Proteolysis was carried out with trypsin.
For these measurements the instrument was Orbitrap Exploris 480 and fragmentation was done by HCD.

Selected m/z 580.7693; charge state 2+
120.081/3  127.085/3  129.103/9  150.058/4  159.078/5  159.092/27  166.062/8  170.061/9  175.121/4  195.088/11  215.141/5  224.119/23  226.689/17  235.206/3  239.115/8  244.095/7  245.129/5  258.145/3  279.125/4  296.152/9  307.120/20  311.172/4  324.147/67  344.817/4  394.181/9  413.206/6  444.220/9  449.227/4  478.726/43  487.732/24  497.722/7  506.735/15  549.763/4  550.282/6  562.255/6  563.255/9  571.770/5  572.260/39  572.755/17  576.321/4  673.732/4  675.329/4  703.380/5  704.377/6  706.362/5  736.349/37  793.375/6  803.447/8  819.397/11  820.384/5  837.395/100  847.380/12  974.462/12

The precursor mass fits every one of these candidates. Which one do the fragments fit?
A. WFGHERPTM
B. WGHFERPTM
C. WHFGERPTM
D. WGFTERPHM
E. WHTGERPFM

E
The matched b and y ions number 3 for A, 3 for B, 5 for C, 3 for D and 8 for E.

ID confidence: 99%
Fragment annotation:
m/z 120.081: immonium F
m/z 150.058: y1
m/z 159.078: internal TG
m/z 159.092: immonium W
m/z 239.115: internal HT
m/z 245.129: internal PF
m/z 296.152: a2
m/z 324.147: b2
m/z 394.181: y3
m/z 444.220: internal TGER
m/z 478.726: y8-H2O++
m/z 487.732: y8++
m/z 550.282: y4
m/z 571.770: precursor-H2O++
m/z 572.260: precursor-NH3++
m/z 736.349: y6
m/z 837.395: y7
m/z 847.380: b7-NH3
m/z 974.462: y8